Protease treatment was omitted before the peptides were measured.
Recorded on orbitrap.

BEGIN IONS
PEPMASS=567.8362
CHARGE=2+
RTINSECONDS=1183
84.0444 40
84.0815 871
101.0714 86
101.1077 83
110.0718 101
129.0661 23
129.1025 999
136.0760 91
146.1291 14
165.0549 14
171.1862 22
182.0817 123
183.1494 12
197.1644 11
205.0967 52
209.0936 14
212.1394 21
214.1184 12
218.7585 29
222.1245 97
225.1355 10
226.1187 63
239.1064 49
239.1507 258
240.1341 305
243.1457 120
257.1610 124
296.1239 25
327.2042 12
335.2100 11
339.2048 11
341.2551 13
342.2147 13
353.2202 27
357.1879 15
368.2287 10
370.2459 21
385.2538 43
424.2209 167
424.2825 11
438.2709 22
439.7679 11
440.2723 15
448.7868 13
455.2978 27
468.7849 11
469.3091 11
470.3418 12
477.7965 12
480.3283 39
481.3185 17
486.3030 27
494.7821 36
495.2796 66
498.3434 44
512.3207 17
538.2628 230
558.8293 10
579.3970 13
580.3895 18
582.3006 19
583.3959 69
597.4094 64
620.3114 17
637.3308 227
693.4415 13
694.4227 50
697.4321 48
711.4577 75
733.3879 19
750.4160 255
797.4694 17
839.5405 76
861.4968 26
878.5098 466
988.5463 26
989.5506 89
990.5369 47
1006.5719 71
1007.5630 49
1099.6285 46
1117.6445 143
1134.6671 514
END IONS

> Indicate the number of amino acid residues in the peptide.
The peptide is 10 residues long.

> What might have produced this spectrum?
KQKLVNKGGY
Chance of being right: 0.99

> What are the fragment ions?
182.0817 -> y1+ +Y, 239.1064 -> y2+ +G, 296.1239 -> y3+ +G, 424.2209 -> y4+ +K, 538.2628 -> y5+ +N, 637.3308 -> y6+ +V, 750.4160 -> y7+ +L, 878.5098 -> y8+ +K, 1006.5719 -> y9+ +Q, 257.1610 -> b2+ +KQ, 385.2538 -> b3+ +K, 498.3434 -> b4+ +L, 597.4094 -> b5+ +V, 711.4577 -> b6+ +N, 839.5405 -> b7+ +K, 448.7868 -> b8++ +G, 620.3114 -> y6-NH3+, 733.3879 -> y7-NH3+, 861.4968 -> y8-NH3+, 989.5506 -> y9-NH3+, 495.2796 -> y9-NH3++, 239.1507 -> b2-H2O+, 240.1341 -> b2-NH3+, 368.2287 -> b3-NH3+, 480.3283 -> b4-H2O+, 481.3185 -> b4-NH3+, 579.3970 -> b5-H2O+, 580.3895 -> b5-NH3+, 693.4415 -> b6-H2O+, 694.4227 -> b6-NH3+, 440.2723 -> b8-NH3++, 468.7849 -> b9-NH3++, 101.1077 -> a1+, 558.8293 -> precursor-H2O++, 1134.6671 -> precursor+, 214.1184 -> int(VN), 243.1457 -> int(NK), 327.2042 -> int(LVN), 341.2551 -> int(KLV), 342.2147 -> int(VNK), 357.1879 -> int(NKGG), 370.2459 -> int(QKL), 455.2978 -> int(KLVN), 84.0444 -> imm Q-NH3, 84.0815 -> imm K-NH3, 101.0714 -> imm Q, 136.0760 -> imm Y